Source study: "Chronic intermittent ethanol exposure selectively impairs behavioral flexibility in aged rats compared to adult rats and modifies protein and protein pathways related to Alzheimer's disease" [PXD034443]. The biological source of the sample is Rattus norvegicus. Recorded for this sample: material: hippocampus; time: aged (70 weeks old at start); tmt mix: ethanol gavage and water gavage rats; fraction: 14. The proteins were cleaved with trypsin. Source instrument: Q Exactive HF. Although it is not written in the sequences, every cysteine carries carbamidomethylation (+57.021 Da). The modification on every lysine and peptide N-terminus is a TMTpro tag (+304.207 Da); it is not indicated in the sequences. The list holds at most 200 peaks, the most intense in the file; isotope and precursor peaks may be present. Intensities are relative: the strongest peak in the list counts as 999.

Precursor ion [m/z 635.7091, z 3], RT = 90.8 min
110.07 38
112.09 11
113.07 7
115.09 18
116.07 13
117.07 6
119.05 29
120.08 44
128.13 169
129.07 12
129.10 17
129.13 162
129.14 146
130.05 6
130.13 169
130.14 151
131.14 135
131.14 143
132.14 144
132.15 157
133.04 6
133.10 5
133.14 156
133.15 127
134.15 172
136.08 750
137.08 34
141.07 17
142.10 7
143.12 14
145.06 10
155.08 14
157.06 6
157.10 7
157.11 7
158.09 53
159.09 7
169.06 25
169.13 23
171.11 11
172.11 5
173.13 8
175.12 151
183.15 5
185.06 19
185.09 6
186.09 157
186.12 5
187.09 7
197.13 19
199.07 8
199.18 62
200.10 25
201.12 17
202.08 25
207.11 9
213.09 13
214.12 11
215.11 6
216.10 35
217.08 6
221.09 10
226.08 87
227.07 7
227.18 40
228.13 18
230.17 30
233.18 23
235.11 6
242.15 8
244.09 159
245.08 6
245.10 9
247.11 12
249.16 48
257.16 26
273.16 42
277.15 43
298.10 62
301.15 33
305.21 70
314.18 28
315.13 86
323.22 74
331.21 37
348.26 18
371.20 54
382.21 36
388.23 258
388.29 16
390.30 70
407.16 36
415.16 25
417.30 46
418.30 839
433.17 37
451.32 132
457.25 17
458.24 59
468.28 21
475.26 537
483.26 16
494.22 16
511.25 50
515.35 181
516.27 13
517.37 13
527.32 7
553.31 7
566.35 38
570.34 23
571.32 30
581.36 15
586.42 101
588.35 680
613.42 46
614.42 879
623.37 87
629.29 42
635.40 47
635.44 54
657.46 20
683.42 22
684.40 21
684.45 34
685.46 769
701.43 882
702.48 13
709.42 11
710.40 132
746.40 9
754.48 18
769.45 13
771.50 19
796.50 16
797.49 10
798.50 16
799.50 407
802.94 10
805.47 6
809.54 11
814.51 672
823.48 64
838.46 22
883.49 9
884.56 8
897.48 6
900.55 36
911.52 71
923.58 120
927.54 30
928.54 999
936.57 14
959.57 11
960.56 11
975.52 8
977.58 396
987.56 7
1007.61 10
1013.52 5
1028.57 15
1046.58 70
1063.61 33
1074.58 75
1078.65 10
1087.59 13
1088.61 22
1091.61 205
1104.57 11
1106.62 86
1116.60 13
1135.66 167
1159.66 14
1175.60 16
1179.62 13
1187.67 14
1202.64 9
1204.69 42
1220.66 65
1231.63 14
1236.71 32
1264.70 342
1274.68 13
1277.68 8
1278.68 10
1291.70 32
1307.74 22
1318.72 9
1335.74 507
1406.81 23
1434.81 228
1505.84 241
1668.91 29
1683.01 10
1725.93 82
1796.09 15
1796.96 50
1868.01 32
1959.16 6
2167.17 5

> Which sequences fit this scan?
LPVANEYLLLSGGVR, probability 0.99

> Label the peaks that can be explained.
175.12 [y1]; 331.21 [y3]; 388.23 [y4]; 475.26 [y5]; 588.35 [y6]; 701.43 [y7]; 814.51 [y8]; 977.58 [y9]; 1106.62 [y10]; 1220.66 [y11]; 1291.70 [y12]; 418.30 [b1]; 515.35 [b2]; 614.42 [b3]; 685.46 [b4]; 799.50 [b5]; 928.54 [b6]; 1091.61 [b7]; 1204.69 [b8]; 157.11 [y1-H2O]; 158.09 [y1-NH3]; 257.16 [y2-NH3]; 314.18 [y3-NH3]; 371.20 [y4-NH3]; 457.25 [y5-H2O]; 458.24 [y5-NH3]; 570.34 [y6-H2O]; 571.32 [y6-NH3]; 683.42 [y7-H2O]; 684.40 [y7-NH3]; 796.50 [y8-H2O]; 797.49 [y8-NH3]; 959.57 [y9-H2O]; 960.56 [y9-NH3]; 1088.61 [y10-H2O]; 1274.68 [y12-NH3]; 911.52 [b6-NH3]; 1074.58 [b7-NH3]; 1187.67 [b8-NH3]; 390.30 [a1]; 586.42 [a3]; 657.46 [a4]; 771.50 [a5]; 900.55 [a6]; 1063.61 [a7]; 117.07 [int SG-CO]; 129.10 [int GV-CO]; 143.12 [int VA-CO]; 145.06 [int SG]; 157.10 [int GV]; 169.13 [int PV-CO]; 171.11 [int VA]; 173.13 [int LS-CO]; 186.09 [int AN]; 197.13 [int PV]; 199.18 [int LL-CO]; 201.12 [int LS]; 202.08 [int SGG]; 214.12 [int GGV]; 216.10 [int NE-CO]; 226.08 [int NE-H2O]; 227.18 [int LL]; 244.09 [int NE]; 249.16 [int YL-CO]; 277.15 [int YL]; 301.15 [int SGGV]; 315.13 [int ANE]; 382.21 [int PVAN]; 407.16 [int NEY]; 511.25 [int PVANE]; 112.09 [imm. R-NH3]; 136.08 [imm. Y]; 305.21 [tag ion]; 128.13 [reporter ion]; 129.13 [reporter ion]; 129.14 [reporter ion]; 130.13 [reporter ion]; 130.14 [reporter ion]; 131.14 [reporter ion]; 131.14 [reporter ion]; 132.14 [reporter ion]; 132.15 [reporter ion]; 133.14 [reporter ion]; 133.15 [reporter ion]; 134.15 [reporter ion]; 137.08 [imm. Y 13C]; 187.09 [int AN 13C]; 245.10 [int NE 13C]

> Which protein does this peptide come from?
Nucleotidyltransferase MB21D2 (Mb21d2, D4ACS3), residues 80 to 94.